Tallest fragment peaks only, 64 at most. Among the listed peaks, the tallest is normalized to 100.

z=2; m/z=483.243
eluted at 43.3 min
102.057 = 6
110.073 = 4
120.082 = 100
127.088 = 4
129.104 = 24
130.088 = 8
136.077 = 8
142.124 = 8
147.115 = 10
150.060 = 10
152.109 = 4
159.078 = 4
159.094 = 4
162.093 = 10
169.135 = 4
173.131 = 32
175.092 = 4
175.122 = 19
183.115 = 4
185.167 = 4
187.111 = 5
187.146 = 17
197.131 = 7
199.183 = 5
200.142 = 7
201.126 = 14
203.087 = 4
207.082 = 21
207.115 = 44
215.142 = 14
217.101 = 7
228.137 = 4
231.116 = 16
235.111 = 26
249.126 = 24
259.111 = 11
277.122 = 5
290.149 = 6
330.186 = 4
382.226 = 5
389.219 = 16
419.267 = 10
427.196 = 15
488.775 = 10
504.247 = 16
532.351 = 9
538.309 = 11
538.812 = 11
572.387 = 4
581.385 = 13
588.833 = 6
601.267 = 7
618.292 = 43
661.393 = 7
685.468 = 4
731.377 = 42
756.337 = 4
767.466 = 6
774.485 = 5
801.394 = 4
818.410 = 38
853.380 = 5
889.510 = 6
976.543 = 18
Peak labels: {"y1 +R": 175.122, "y2 +D": 290.149, "y3 +V": 389.219, "y4 +D": 504.247, "y5 +N": 618.292, "y6 +L": 731.377, "y7 +S": 818.410, "b2 +FS": 235.111, "y5-NH3": 601.267, "b2-H2O": 217.101, "b3-H2O": 330.186, "a2": 207.115, "internal SL-CO": 173.131, "internal SL-H2O": 183.115, "internal LN-CO": 200.142, "internal SL": 201.126, "internal LN": 228.137, "imm(F)": 120.082}
Interpretation: FSLNDVDR, probability 0.99
Mods: none | Share of listed intensity explained: 52% | Bond coverage: 7 of 7 | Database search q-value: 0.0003

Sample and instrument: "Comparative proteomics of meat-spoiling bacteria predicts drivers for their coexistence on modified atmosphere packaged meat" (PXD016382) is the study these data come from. Experimental condition: material: bacterial cells; medium: meat simulation medium; time: exponential growth phase. Digestion was done with trypsin. Instrument: Q Exactive HF-X; fragmentation: HCD.